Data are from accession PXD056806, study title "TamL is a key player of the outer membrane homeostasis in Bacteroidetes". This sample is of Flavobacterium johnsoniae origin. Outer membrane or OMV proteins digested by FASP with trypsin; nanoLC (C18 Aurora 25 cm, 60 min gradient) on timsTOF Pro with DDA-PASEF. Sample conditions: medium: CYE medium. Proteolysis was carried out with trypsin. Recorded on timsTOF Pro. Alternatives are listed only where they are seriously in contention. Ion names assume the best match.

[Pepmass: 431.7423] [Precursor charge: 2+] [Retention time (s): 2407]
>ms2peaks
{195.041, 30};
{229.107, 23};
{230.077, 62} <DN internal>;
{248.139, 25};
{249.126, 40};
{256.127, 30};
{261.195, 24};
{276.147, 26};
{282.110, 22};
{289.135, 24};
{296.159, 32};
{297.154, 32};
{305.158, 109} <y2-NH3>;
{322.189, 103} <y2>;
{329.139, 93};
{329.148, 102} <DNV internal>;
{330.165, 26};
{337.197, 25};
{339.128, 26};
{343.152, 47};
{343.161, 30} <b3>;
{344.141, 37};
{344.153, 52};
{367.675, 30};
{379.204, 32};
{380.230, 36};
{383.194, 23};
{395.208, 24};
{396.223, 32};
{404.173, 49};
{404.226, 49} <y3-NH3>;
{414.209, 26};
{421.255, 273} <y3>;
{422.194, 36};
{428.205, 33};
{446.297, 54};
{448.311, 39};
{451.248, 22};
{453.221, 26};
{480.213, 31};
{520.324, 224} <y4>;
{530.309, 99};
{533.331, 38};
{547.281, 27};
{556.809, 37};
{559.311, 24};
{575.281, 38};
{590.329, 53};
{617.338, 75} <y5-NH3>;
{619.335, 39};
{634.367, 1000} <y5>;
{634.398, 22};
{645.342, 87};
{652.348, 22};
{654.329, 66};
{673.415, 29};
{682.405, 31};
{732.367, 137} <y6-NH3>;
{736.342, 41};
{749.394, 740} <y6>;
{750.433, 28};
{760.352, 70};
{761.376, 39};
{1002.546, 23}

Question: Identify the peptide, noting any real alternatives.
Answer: LDNVVFR
Confidence: 0.99

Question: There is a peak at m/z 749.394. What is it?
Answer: Peak m/z 749.394 -> y6: the last 6 residues (DNVVFR), charge 1+.

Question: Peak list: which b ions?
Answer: b3.

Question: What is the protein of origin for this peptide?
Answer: Small ribosomal subunit protein uS4 (rpsD, A5FN16), residues 95 to 101.